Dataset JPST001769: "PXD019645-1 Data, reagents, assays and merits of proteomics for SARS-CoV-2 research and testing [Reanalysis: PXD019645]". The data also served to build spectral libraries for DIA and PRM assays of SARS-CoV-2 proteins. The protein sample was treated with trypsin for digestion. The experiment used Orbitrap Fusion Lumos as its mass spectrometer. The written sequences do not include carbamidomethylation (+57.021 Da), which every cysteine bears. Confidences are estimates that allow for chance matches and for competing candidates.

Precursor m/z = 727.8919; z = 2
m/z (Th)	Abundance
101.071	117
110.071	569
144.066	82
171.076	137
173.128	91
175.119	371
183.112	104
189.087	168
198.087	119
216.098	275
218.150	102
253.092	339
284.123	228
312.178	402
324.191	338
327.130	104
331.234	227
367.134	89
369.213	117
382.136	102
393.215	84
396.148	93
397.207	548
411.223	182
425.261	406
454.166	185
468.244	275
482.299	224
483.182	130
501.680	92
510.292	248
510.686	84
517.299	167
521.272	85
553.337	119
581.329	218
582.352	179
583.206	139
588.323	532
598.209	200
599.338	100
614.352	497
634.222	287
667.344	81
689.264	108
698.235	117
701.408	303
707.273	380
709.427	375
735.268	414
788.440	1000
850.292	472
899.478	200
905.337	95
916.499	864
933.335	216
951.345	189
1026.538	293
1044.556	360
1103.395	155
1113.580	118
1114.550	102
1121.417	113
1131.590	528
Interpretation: (-17.03)-QVLSQQSLYLHR (0.99)
Formula: C65H103N19O19 | Error: +1.0 ppm | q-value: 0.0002 | Measured neutral mass: 1453.769 Da | Residues the ladder does not order: Q1-L3
Assignments:
m/z 101.071: immonium Q
m/z 110.071: immonium H
m/z 175.119: y1
m/z 183.112: a2
m/z 198.087: int(SQ-H2O)
m/z 216.098: int(SQ)
m/z 312.178: y2
m/z 324.191: b3
m/z 393.215: b4-H2O
m/z 411.223: b4
m/z 425.261: y3
m/z 521.272: b5-H2O
m/z 588.323: y4
m/z 667.344: b6
m/z 701.408: y5
m/z 788.440: y6
m/z 899.478: y7-NH3
m/z 916.499: y7
m/z 1026.538: y8-H2O
m/z 1044.556: y8
m/z 1113.580: y9-H2O
m/z 1131.590: y9